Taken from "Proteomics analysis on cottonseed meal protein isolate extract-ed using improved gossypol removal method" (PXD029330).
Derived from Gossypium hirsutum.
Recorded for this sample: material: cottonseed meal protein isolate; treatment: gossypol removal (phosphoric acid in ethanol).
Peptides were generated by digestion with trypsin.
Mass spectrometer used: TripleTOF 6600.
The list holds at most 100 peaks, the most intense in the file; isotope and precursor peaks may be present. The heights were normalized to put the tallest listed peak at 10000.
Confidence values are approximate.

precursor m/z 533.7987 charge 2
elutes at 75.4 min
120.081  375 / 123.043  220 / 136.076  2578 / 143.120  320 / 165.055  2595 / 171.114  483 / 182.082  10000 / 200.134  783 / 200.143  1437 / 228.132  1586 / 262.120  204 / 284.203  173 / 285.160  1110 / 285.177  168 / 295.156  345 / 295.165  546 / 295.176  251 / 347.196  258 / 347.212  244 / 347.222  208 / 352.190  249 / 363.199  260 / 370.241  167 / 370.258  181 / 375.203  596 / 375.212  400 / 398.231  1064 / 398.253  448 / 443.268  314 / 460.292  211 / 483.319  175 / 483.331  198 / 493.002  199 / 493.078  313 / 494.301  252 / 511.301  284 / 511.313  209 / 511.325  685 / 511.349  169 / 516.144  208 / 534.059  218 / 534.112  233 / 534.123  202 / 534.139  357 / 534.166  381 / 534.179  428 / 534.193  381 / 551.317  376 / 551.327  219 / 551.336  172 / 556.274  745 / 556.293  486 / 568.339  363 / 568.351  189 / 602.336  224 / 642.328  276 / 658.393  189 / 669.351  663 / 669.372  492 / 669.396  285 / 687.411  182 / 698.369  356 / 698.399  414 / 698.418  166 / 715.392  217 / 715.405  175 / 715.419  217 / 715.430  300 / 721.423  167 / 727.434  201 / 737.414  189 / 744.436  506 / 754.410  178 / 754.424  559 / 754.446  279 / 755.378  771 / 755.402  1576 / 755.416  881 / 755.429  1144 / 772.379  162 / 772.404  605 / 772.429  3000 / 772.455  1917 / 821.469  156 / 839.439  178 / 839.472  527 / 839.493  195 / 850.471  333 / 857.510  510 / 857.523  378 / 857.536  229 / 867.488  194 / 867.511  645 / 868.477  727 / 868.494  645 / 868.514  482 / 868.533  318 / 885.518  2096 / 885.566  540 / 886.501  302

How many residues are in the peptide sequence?
Residues: 10.

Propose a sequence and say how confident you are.
NLGLLGFGLY
Chance of being right: 0.99

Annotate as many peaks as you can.
120.081 immonium F | 136.076 immonium Y | 143.120 internal LG-CO | 171.114 internal LG | 182.082 y1 | 200.143 a2 | 228.132 b2 | 262.120 internal GFG | 285.160 b3 | 295.165 y2 | 352.190 y3 | 375.203 internal LGFG | 483.331 a5 | 494.301 b5-NH3 | 511.325 b5 | 551.317 b6-NH3 | 556.274 y5 | 568.351 b6 | 669.351 y6 | 698.399 b7-NH3 | 715.419 b7 | 754.424 b8-H2O | 755.402 b8-NH3 | 772.429 b8 | 839.472 y8 | 857.523 a9 | 867.511 b9-H2O | 868.494 b9-NH3 | 868.514 b9-H2O 13C | 885.518 b9

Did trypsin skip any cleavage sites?
There are none.

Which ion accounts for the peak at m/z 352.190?
m/z: 352.190 | Ion: y3 | Description: the last 3 residues (GLY), charge 1+

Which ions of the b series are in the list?
b2, b3, b5, b6, b7, b8 and b9.

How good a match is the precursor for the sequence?
The deviation from the calculated m/z of 533.8002 is -2.8 ppm.